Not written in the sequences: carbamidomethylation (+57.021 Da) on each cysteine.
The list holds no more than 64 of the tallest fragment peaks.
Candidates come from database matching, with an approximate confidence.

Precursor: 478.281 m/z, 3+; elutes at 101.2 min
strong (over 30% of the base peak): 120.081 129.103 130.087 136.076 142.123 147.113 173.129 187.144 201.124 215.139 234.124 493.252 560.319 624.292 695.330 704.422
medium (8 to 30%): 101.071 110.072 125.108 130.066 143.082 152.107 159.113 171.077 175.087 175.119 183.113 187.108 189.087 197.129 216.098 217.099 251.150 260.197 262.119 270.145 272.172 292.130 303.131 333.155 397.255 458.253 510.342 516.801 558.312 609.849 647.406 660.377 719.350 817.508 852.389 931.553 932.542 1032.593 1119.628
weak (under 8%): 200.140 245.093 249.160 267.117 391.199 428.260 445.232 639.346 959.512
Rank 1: ITVSTNLGHLHIK, probability 99%
Formula: C64H109N19O18 | Calculated mass: 1431.8198 Da | Bond coverage: 12 of 12 | Neutral mass: 1431.821 Da | Stretches of unproven order: none
Assignments:
110.072 → immonium H
129.103 → y1-H2O
130.087 → y1-NH3
147.113 → y1
187.144 → a2
197.129 → b2-H2O
215.139 → b2
260.197 → y2
303.131 → internal STN
397.255 → y3
445.232 → internal GHLH
510.342 → y4
516.801 → y9^2+
560.319 → y10^2+
609.849 → y11^2+
647.406 → y5
660.377 → y12^2+
704.422 → y6
817.508 → y7
931.553 → y8
1032.593 → y9
1119.628 → y10
Likely also present: NFAMGFNR (2+, m/z 478.72): y1 175.119, b2 262.119, b3 333.155, y4 493.252, y5 624.292, y6 695.330

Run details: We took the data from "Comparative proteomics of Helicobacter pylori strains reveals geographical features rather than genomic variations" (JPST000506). The sample: organism: Helicobacter pylori. enzyme=trypsin.